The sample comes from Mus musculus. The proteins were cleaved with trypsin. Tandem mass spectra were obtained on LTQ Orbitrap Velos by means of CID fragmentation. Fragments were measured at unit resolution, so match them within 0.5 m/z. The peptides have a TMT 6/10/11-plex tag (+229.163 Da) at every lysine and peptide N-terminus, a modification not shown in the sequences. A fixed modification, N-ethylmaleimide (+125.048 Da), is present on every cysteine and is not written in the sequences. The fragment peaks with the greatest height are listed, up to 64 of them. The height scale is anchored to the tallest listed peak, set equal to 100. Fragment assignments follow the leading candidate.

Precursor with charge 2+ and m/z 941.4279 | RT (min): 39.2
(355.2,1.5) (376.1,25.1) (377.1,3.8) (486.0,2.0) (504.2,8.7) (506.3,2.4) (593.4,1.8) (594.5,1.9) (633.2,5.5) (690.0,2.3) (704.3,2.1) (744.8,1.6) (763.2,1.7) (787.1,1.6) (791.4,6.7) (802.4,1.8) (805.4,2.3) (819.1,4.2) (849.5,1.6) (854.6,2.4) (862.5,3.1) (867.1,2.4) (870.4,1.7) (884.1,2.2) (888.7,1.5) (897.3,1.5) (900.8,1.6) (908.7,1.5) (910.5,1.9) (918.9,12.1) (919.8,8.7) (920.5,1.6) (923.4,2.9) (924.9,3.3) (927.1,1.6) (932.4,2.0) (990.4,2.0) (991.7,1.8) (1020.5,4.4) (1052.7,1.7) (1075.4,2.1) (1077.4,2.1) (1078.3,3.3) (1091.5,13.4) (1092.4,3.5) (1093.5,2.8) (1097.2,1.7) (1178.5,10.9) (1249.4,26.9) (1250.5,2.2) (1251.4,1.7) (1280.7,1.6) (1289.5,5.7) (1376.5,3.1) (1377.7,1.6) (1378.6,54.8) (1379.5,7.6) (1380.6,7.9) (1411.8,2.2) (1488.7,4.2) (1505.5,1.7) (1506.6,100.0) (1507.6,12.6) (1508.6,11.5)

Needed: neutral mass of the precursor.
1880.841 Da = 2 × (m/z − 1.00728).

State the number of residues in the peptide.
15 residues in total.

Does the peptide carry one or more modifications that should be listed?
No, none.

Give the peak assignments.
376.1: y(3)
504.2: y(4)
633.2: y(5)
704.3: y(6)
791.4: y(7)
1077.4: y(10)
1289.5: y(12)
1376.5: y(13)
506.3: b(2)
805.4: b(5)
1020.5: b(7)
1091.5: b(8)
1178.5: b(9)
1249.4: b(10)
1378.6: b(11)
1506.6: b(12)
1488.7: b(12)-H2O
932.4: precursor-H2O(2+)
1092.4: b(8) iso1
1250.5: b(10) iso1
1377.7: y(13) iso1
1379.5: b(11) iso1
1507.6: b(12) iso1

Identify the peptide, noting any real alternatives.
FESPDSQASAEQPEM [99%]